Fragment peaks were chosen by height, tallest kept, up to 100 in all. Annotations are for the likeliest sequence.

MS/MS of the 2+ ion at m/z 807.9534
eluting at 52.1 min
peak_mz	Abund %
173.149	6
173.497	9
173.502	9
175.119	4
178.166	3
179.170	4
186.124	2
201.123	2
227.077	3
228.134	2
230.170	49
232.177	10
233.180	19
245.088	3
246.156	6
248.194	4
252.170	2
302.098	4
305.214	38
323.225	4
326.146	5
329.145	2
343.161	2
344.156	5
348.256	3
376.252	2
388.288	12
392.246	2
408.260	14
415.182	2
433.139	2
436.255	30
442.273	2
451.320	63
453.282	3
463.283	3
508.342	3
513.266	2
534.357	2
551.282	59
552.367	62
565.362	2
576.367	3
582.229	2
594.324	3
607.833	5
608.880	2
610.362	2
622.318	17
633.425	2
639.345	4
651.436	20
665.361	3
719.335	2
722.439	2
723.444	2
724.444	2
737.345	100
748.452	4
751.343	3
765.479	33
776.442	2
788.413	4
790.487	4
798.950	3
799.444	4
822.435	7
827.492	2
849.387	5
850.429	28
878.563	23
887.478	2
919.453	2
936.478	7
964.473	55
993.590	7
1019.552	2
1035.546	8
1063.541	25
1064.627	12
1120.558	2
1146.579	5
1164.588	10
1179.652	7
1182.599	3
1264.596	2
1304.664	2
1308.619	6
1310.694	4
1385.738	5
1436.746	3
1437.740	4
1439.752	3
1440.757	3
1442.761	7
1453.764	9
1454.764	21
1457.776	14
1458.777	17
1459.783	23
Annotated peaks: 451.320 y1+ +K(+304.21) | 552.367 y2+ +T | 651.436 y3+ +V | 765.479 y4+ +N | 878.563 y5+ +I | 993.590 y6+ +D | 1064.627 y7+ +A | 1179.652 y8+ +D | 436.255 b1+ +(+304.21)-M | 551.282 b2+ +D | 622.318 b3+ +A | 737.345 b4+ +D | 850.429 b5+ +I | 964.473 b6+ +N | 1063.541 b7+ +V | 1164.588 b8+ +T | 534.357 y2-H2O+ | 633.425 y3-H2O+ | 748.452 y4-NH3+ | 719.335 b4-H2O+ | 1146.579 b8-H2O+ | 408.260 a1+ | 594.324 a3+ | 822.435 a5+ | 936.478 a6+ | 1035.546 a7+ | 798.950 precursor-H2O++ | 799.444 precursor-NH3++ | 201.123 VT internal | 228.134 IN internal | 302.098 DAD internal | 343.161 DIN internal | 415.182 DADI internal | 305.214 tag ion
Leading candidate: (+304.21)-MDADINVTK(+304.21)
ID confidence: 99%
Modified residues: a TMTpro tag on the N-terminus and a TMTpro tag on K9; Calculated monoisotopic mass: 1613.8944 Da; Intensity explained: 64%; Bond coverage: 8 of 8; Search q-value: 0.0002; Source protein: Formin-binding protein 1 (Fnbp1, Q8R511); Measured neutral mass: 1613.892 Da

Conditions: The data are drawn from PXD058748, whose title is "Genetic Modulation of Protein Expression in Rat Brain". Source organism: Rattus norvegicus. Recorded for this sample: material: whole brain. Cleaved with trypsin. Instrument: Orbitrap Fusion, HCD.